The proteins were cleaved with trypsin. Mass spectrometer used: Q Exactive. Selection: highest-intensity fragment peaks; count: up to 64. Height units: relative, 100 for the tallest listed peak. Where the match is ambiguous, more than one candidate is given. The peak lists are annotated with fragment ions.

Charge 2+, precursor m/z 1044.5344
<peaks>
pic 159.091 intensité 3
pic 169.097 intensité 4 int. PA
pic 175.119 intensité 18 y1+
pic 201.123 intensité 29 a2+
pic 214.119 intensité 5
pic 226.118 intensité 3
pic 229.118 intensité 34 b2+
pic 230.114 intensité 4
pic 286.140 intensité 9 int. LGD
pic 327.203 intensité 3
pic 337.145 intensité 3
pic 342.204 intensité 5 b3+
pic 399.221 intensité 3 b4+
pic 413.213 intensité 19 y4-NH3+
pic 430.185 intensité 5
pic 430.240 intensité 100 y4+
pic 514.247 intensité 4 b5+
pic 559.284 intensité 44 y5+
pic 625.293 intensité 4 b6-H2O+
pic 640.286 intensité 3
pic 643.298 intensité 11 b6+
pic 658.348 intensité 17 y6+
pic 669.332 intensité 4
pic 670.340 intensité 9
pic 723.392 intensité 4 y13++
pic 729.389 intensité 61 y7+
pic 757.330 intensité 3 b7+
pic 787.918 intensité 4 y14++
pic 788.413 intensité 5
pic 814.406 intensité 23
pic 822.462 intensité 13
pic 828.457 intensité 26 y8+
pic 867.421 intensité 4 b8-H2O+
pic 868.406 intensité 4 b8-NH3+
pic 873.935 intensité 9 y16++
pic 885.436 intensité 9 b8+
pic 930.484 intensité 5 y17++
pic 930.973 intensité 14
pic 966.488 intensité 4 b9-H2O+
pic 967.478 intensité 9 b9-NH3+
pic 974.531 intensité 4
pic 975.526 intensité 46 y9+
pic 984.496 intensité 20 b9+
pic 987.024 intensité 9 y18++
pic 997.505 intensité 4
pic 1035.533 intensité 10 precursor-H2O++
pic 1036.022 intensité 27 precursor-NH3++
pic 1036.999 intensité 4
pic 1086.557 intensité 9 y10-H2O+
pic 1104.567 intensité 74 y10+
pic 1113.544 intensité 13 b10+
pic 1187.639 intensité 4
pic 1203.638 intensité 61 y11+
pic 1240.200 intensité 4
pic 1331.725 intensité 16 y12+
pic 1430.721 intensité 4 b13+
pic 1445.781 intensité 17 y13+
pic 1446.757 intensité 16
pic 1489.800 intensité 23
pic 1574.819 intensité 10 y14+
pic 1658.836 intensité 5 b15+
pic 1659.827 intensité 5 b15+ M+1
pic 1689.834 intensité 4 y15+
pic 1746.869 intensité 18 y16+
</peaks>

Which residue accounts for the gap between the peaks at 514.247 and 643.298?
The spacing comes out at 129.051. That corresponds to glutamate (E), residue mass 129.043.

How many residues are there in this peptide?
Peptide length = 19 residues.

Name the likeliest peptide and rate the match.
1. DLLGDENKVEFVAVEPASR (99%)